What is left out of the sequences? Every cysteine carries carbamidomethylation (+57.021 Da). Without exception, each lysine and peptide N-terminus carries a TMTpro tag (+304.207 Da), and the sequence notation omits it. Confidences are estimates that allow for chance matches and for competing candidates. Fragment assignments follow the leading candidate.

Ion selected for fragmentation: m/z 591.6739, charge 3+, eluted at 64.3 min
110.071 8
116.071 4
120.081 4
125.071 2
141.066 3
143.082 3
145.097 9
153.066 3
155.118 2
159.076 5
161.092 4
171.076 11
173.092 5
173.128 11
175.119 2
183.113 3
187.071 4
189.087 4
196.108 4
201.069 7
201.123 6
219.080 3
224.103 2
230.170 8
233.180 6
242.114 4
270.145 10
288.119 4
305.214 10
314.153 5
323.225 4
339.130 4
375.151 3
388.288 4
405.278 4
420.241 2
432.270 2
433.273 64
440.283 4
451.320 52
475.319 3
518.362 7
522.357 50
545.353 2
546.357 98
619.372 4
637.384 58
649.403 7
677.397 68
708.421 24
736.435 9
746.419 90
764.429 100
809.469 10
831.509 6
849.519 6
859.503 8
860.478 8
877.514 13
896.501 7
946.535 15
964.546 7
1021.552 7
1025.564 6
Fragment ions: 145.097 is int. TA-CO, 159.076 is int. AD-CO, 161.092 is int. ST-CO, 171.076 is int. ST-H2O, 173.092 is int. TA, 173.128 is int. SL-CO, 183.113 is int. SL-H2O, 187.071 is int. AD, 189.087 is int. ST, 201.069 is int. MS-H2O, 201.123 is int. SL, 219.080 is int. MS, 288.119 is int. TAD, 305.214 is cleaved tag, 375.151 is int. STAD, 405.278 is a1, 433.273 is b1, 451.320 is y1, 518.362 is a2, 522.357 is y2, 546.357 is b2, 619.372 is y3-H2O, 637.384 is y3, 649.403 is a3, 677.397 is b3, 708.421 is y4, 736.435 is a4, 746.419 is b4-H2O, 764.429 is b4, 809.469 is y5, 849.519 is a5, 859.503 is b5-H2O, 877.514 is b5, 896.501 is y6, 946.535 is b6-H2O, 964.546 is b6
Candidates, best first: {"QLMSLSTADAK": "99%"}
Modifications: only the fixed ones; Monoisotopic mass: 1771.9999 Da; Precursor mass error: -0.0 ppm; Explained intensity: 87%; Bonds covered: 10 of 10; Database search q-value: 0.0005; Protein: Phytanoyl-CoA hydroxylase-interacting protein (Phyhip, Q568Z9); Protein positions: 306-316; Organism: Rattus norvegicus; Measured neutral mass: 1772.000 Da; Specificity: one end was not made by the enzyme

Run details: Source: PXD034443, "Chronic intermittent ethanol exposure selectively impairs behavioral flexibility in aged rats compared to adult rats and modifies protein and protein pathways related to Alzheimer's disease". Sample source (organism): Rattus norvegicus. Digest: trypsin. Instrument: Q Exactive HF.